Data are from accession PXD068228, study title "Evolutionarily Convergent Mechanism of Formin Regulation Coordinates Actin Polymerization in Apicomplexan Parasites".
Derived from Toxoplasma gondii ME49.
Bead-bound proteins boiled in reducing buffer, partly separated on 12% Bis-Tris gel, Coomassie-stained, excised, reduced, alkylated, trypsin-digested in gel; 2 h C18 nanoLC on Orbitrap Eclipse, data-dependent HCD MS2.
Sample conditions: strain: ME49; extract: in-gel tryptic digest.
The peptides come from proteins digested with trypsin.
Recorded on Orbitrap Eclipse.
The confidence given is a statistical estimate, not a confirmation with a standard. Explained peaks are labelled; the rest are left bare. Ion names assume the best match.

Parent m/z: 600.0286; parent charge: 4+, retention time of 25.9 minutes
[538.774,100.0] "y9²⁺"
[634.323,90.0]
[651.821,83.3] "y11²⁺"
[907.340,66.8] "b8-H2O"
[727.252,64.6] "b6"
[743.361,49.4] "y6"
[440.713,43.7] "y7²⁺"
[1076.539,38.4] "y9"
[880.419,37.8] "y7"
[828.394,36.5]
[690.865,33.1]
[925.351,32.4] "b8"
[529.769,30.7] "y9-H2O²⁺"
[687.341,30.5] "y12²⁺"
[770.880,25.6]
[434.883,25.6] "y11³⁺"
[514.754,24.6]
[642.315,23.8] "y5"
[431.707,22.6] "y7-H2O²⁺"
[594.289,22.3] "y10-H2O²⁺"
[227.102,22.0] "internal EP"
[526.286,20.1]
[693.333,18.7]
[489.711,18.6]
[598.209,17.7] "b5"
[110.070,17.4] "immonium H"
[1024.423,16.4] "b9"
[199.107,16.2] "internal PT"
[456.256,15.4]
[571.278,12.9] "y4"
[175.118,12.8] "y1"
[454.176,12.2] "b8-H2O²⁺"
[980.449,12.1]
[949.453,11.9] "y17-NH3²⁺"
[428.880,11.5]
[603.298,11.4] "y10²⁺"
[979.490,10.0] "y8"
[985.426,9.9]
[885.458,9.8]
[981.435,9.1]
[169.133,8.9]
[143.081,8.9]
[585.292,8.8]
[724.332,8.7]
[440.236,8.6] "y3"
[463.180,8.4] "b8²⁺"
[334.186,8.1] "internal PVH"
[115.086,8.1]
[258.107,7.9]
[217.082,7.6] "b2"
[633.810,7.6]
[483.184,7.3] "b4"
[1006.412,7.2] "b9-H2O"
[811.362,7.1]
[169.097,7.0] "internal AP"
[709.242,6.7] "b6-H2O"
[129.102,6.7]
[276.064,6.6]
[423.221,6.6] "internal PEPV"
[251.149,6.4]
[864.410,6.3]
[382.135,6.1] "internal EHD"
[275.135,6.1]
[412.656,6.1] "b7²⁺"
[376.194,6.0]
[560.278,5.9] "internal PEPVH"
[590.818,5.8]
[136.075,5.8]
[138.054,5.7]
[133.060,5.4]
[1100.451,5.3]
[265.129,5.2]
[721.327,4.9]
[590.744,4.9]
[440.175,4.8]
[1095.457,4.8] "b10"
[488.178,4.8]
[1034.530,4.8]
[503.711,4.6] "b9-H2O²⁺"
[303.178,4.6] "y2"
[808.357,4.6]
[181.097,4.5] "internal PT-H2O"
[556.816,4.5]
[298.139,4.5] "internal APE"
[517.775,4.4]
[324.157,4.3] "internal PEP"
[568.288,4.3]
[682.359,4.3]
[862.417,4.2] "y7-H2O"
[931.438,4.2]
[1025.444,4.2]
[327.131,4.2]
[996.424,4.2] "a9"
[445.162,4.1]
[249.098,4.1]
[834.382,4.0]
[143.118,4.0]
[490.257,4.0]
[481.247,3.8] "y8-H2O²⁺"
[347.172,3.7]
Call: SEEHDEPTVAPEPVHTAMHQR
Posterior probability: 99%
Other possibilities: none
Elemental formula: C100H153N31O36S; Theoretical neutral mass: 2396.0815 Da; Source protein: Inner membrane complex protein 20 (TGME49_271930, S8EYN9); Taxon: Toxoplasma gondii; Neutral mass: 2396.085 Da; Order taken from the database: S1-E2, E3-H4